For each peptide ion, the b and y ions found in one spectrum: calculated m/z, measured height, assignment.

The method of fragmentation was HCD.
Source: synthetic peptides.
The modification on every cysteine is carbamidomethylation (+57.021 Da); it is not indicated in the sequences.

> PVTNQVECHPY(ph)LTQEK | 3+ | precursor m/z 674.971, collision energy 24
m_z = 147.113 | intensity = 5.0 | id = y1+
m_z = 197.128 | intensity = 19.0 | id = b2+
m_z = 276.155 | intensity = 1.0 | id = y2+
m_z = 298.176 | intensity = 5.0 | id = b3+
m_z = 412.219 | intensity = 1.0 | id = b4+
m_z = 479.718 | intensity = 12.0 | id = y7++
m_z = 533.243 | intensity = 5.0 | id = b9++
m_z = 540.278 | intensity = 2.0 | id = b5+
m_z = 548.247 | intensity = 2.0 | id = y8++
m_z = 628.263 | intensity = 9.0 | id = y9++
m_z = 639.346 | intensity = 2.0 | id = b6+
m_z = 692.784 | intensity = 6.0 | id = y10++
m_z = 742.318 | intensity = 14.0 | id = y11++
m_z = 863.369 | intensity = 15.0 | id = y13++
m_z = 874.379 | intensity = 2.0 | id = b14++
m_z = 913.893 | intensity = 100.0 | id = y14++
m_z = 938.900 | intensity = 4.0 | id = b15++
m_z = 958.428 | intensity = 12.0 | id = y7+
m_z = 963.427 | intensity = 14.0 | id = y15++
m_z = 1065.478 | intensity = 4.0 | id = b9+

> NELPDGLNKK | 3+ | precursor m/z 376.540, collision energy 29
m_z = 147.113 | intensity = 8.0 | id = y1+
m_z = 244.093 | intensity = 6.0 | id = b2+
m_z = 251.671 | intensity = 1.0 | id = y4++
m_z = 275.208 | intensity = 3.0 | id = y2+
m_z = 280.182 | intensity = 6.0 | id = y5++
m_z = 337.695 | intensity = 2.0 | id = y6++
m_z = 357.177 | intensity = 3.0 | id = b3+
m_z = 386.222 | intensity = 100.0 | id = y7++
m_z = 389.251 | intensity = 8.0 | id = y3+
m_z = 442.764 | intensity = 6.0 | id = y8++
m_z = 502.335 | intensity = 2.0 | id = y4+
m_z = 559.356 | intensity = 16.0 | id = y5+
m_z = 674.383 | intensity = 23.0 | id = y6+
m_z = 771.436 | intensity = 11.0 | id = y7+

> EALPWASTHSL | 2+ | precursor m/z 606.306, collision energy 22
m_z = 132.102 | intensity = 2.0 | id = y1+
m_z = 201.087 | intensity = 25.0 | id = b2+
m_z = 219.134 | intensity = 1.0 | id = y2+
m_z = 314.171 | intensity = 21.0 | id = b3+
m_z = 356.193 | intensity = 1.0 | id = y3+
m_z = 449.725 | intensity = 100.0 | id = y8++
m_z = 457.241 | intensity = 2.0 | id = y4+
m_z = 506.267 | intensity = 20.0 | id = y9++
m_z = 540.759 | intensity = 1.0 | id = b10++
m_z = 544.273 | intensity = 11.0 | id = y5+
m_z = 597.303 | intensity = 5.0 | id = b5+
m_z = 615.310 | intensity = 9.0 | id = y6+
m_z = 668.340 | intensity = 2.0 | id = b6+
m_z = 801.389 | intensity = 6.0 | id = y7+
m_z = 898.442 | intensity = 74.0 | id = y8+
m_z = 1011.526 | intensity = 3.0 | id = y9+

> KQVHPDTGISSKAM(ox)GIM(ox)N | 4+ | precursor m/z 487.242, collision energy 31
m_z = 133.061 | intensity = 100.0 | id = y1+
m_z = 247.148 | intensity = 2.0 | id = b4++
m_z = 257.161 | intensity = 2.0 | id = b2+
m_z = 280.096 | intensity = 24.0 | id = y2+
m_z = 353.188 | intensity = 20.0 | id = b6++
m_z = 356.229 | intensity = 4.0 | id = b3+
m_z = 393.180 | intensity = 6.0 | id = y3+
m_z = 403.711 | intensity = 9.0 | id = b7++
m_z = 432.222 | intensity = 31.0 | id = b8++
m_z = 450.577 | intensity = 1.0 | id = b13+++
m_z = 488.764 | intensity = 32.0 | id = b9++
m_z = 493.288 | intensity = 61.0 | id = b4+
m_z = 499.589 | intensity = 8.0 | id = b14+++
m_z = 518.596 | intensity = 38.0 | id = b15+++
m_z = 532.280 | intensity = 13.0 | id = b10++
m_z = 556.291 | intensity = 22.0 | id = b16+++
m_z = 575.796 | intensity = 5.0 | id = b11++
m_z = 605.303 | intensity = 4.0 | id = b17+++
m_z = 639.844 | intensity = 3.0 | id = b12++
m_z = 675.362 | intensity = 2.0 | id = b13++
m_z = 705.368 | intensity = 4.0 | id = b6+
m_z = 748.880 | intensity = 2.0 | id = b14++
m_z = 777.391 | intensity = 16.0 | id = b15++
m_z = 833.933 | intensity = 11.0 | id = b16++
m_z = 863.437 | intensity = 13.0 | id = b8+
m_z = 976.521 | intensity = 5.0 | id = b9+

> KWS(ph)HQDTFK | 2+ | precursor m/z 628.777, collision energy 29
m_z = 147.113 | intensity = 81.8 | id = y1+
m_z = 294.181 | intensity = 39.4 | id = y2+
m_z = 315.182 | intensity = 86.3 | id = b2+
m_z = 395.229 | intensity = 86.3 | id = y3+
m_z = 482.180 | intensity = 12.1 | id = b3+
m_z = 510.256 | intensity = 36.4 | id = y4+
m_z = 638.314 | intensity = 33.3 | id = y5+
m_z = 775.373 | intensity = 100.0 | id = y6+
m_z = 862.324 | intensity = 27.3 | id = b6+
m_z = 942.372 | intensity = 33.3 | id = y7+
m_z = 963.372 | intensity = 13.6 | id = b7+

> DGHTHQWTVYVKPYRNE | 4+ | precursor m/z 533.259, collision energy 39
m_z = 148.060 | intensity = 25.0 | id = y1+
m_z = 173.056 | intensity = 2.0 | id = b2+
m_z = 274.614 | intensity = 2.0 | id = b5++
m_z = 310.115 | intensity = 7.0 | id = b3+
m_z = 338.644 | intensity = 5.0 | id = b6++
m_z = 339.664 | intensity = 19.0 | id = y5++
m_z = 403.711 | intensity = 6.0 | id = y6++
m_z = 411.162 | intensity = 7.0 | id = b4+
m_z = 418.204 | intensity = 6.0 | id = y3+
m_z = 431.683 | intensity = 6.0 | id = b7++
m_z = 482.207 | intensity = 17.0 | id = b8++
m_z = 531.741 | intensity = 5.0 | id = b9++
m_z = 534.777 | intensity = 4.0 | id = y8++
m_z = 548.221 | intensity = 9.0 | id = b5+
m_z = 581.268 | intensity = 19.0 | id = y4+
m_z = 584.311 | intensity = 3.0 | id = y9++
m_z = 634.835 | intensity = 4.0 | id = y10++
m_z = 676.280 | intensity = 9.0 | id = b6+
m_z = 678.321 | intensity = 100.0 | id = y5+
m_z = 806.416 | intensity = 16.0 | id = y6+
m_z = 862.359 | intensity = 1.0 | id = b7+
m_z = 905.484 | intensity = 7.0 | id = y7+
m_z = 963.407 | intensity = 2.0 | id = b8+
m_z = 1062.475 | intensity = 3.0 | id = b9+
m_z = 1068.547 | intensity = 5.0 | id = y8+
m_z = 1167.616 | intensity = 1.0 | id = y9+

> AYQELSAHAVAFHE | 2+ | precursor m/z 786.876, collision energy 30
m_z = 235.108 | intensity = 57.0 | id = b2+
m_z = 285.119 | intensity = 100.0 | id = y2+
m_z = 363.166 | intensity = 37.0 | id = b3+
m_z = 405.698 | intensity = 9.0 | id = y7++
m_z = 432.188 | intensity = 25.0 | id = y3+
m_z = 492.209 | intensity = 61.0 | id = b4+
m_z = 503.225 | intensity = 42.0 | id = y4+
m_z = 541.275 | intensity = 10.0 | id = y10++
m_z = 602.293 | intensity = 31.0 | id = y5+
m_z = 605.293 | intensity = 25.0 | id = b5+
m_z = 605.796 | intensity = 23.0 | id = y11++
m_z = 669.826 | intensity = 53.0 | id = y12++
m_z = 673.330 | intensity = 45.0 | id = y6+
m_z = 713.349 | intensity = 28.0 | id = b13++
m_z = 751.357 | intensity = 33.0 | id = y13++
m_z = 810.389 | intensity = 45.0 | id = y7+
m_z = 881.426 | intensity = 35.0 | id = y8+
m_z = 900.421 | intensity = 17.0 | id = b8+
m_z = 968.458 | intensity = 96.0 | id = y9+
m_z = 971.458 | intensity = 25.0 | id = b9+
m_z = 1070.526 | intensity = 31.0 | id = b10+
m_z = 1081.542 | intensity = 53.0 | id = y10+
m_z = 1141.564 | intensity = 36.0 | id = b11+
m_z = 1210.585 | intensity = 50.0 | id = y11+
m_z = 1288.632 | intensity = 49.0 | id = b12+
m_z = 1338.644 | intensity = 10.0 | id = y12+

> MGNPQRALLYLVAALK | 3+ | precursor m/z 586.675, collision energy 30
m_z = 147.113 | intensity = 10.0 | id = y1+
m_z = 189.069 | intensity = 9.0 | id = b2+
m_z = 260.197 | intensity = 7.0 | id = y2+
m_z = 303.112 | intensity = 14.0 | id = b3+
m_z = 331.234 | intensity = 5.0 | id = y3+
m_z = 342.666 | intensity = 5.0 | id = b6++
m_z = 378.185 | intensity = 16.0 | id = b7++
m_z = 389.247 | intensity = 4.0 | id = y7++
m_z = 402.271 | intensity = 15.0 | id = y4+
m_z = 434.727 | intensity = 16.0 | id = b8++
m_z = 491.269 | intensity = 8.0 | id = b9++
m_z = 501.340 | intensity = 20.0 | id = y5+
m_z = 502.331 | intensity = 5.0 | id = y9++
m_z = 572.800 | intensity = 6.0 | id = b10++
m_z = 614.424 | intensity = 27.0 | id = y6+
m_z = 679.930 | intensity = 4.0 | id = y12++
m_z = 728.456 | intensity = 100.0 | id = y13++
m_z = 755.362 | intensity = 10.0 | id = b7+
m_z = 777.487 | intensity = 37.0 | id = y7+
m_z = 785.477 | intensity = 26.0 | id = y14++
m_z = 813.988 | intensity = 71.0 | id = y15++
m_z = 868.446 | intensity = 19.0 | id = b8+
m_z = 890.571 | intensity = 17.0 | id = y8+
m_z = 981.530 | intensity = 16.0 | id = b9+
m_z = 1144.593 | intensity = 5.0 | id = b10+

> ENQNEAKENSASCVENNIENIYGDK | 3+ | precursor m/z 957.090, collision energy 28
m_z = 147.113 | intensity = 17.0 | id = y1+
m_z = 244.093 | intensity = 11.0 | id = b2+
m_z = 262.140 | intensity = 10.0 | id = y2+
m_z = 319.161 | intensity = 60.0 | id = y3+
m_z = 372.151 | intensity = 15.0 | id = b3+
m_z = 482.225 | intensity = 100.0 | id = y4+
m_z = 572.747 | intensity = 11.0 | id = b10++
m_z = 595.309 | intensity = 23.0 | id = y5+
m_z = 608.265 | intensity = 9.0 | id = b11++
m_z = 615.237 | intensity = 17.0 | id = b5+
m_z = 651.781 | intensity = 10.0 | id = b12++
m_z = 686.274 | intensity = 12.0 | id = b6+
m_z = 709.352 | intensity = 46.0 | id = y6+
m_z = 838.394 | intensity = 100.0 | id = y7+
m_z = 943.412 | intensity = 8.0 | id = b8+
m_z = 951.478 | intensity = 60.0 | id = y8+
m_z = 1057.454 | intensity = 10.0 | id = b9+
m_z = 1065.521 | intensity = 34.0 | id = y9+
m_z = 1179.564 | intensity = 59.0 | id = y10+
m_z = 1249.559 | intensity = 10.0 | id = y22++
m_z = 1302.556 | intensity = 11.0 | id = b12+
m_z = 1308.607 | intensity = 77.0 | id = y11+
m_z = 1407.675 | intensity = 21.0 | id = y12+
m_z = 1567.706 | intensity = 10.0 | id = y13+